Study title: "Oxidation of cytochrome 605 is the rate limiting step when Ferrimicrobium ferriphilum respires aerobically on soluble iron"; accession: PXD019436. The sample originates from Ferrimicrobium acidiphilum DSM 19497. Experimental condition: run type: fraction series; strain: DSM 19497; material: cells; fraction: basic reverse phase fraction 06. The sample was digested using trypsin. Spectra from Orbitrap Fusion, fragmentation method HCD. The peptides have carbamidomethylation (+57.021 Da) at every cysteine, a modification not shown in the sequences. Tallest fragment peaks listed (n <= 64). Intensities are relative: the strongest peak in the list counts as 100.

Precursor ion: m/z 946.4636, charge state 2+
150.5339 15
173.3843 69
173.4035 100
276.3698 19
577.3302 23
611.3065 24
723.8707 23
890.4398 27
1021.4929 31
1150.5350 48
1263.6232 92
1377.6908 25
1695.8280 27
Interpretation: EGTDLLLEMEESGVIEK (0.90)
Mods: none
Chemical formula: C80H134N18O32S
Calculated monoisotopic mass: 1890.9132 Da
Bonds covered: 4 of 16
Protein match: ATP synthase subunit beta (atpD1, A0A0D8FYN2)
Species: Ferrimicrobium acidiphilum
Observed mass: 1890.913 Da
Fragment annotation:
m/z 611.3065: b_6-H2O
m/z 890.4398: y_8
m/z 1021.4929: y_9
m/z 1150.5350: y_10
m/z 1263.6232: y_11